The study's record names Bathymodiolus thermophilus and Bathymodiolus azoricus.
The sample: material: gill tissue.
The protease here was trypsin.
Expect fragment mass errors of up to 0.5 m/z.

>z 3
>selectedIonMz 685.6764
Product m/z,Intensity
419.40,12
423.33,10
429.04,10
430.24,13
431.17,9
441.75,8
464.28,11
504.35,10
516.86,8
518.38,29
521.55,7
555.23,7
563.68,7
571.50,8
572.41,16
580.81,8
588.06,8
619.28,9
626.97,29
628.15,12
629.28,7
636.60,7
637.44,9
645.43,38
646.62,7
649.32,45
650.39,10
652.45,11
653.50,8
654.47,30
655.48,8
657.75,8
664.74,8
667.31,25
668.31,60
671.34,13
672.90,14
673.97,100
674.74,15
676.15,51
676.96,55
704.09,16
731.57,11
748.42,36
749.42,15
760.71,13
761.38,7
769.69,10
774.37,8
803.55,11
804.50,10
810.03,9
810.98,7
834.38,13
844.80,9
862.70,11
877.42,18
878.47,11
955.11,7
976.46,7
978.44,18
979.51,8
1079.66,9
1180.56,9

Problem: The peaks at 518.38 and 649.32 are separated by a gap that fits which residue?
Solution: gap=130.94; residue=methionine (M); residue mass=131.04

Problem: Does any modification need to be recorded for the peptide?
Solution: Modifications to report: none.

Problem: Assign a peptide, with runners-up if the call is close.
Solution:
1) QKNNLNYTTTEVMVSAGGK [0.99]

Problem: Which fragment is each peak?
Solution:
518.38 → y6
580.81 → b10-H2O 2+
645.43 → b11-H2O 2+
649.32 → y7
650.39 → y7 M+1
654.47 → b11 2+
704.09 → b12 2+
748.42 → y8
749.42 → y8 M+1
769.69 → b13 2+
810.03 → b14-H2O 2+
862.70 → b15 2+
877.42 → y9
878.47 → y9 M+1
976.46 → b8
978.44 → y10
979.51 → y10 M+1
1079.66 → y11
1180.56 → y12

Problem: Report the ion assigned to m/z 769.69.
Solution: It is b13 2+ at m/z 769.69: the first 13 residues (QKNNLNYTTTEVM), charge 2+.

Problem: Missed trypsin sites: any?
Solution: Cleavage was missed after K2, for a total of 1.

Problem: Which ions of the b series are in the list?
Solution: b8, b11, b12, b13 and b15.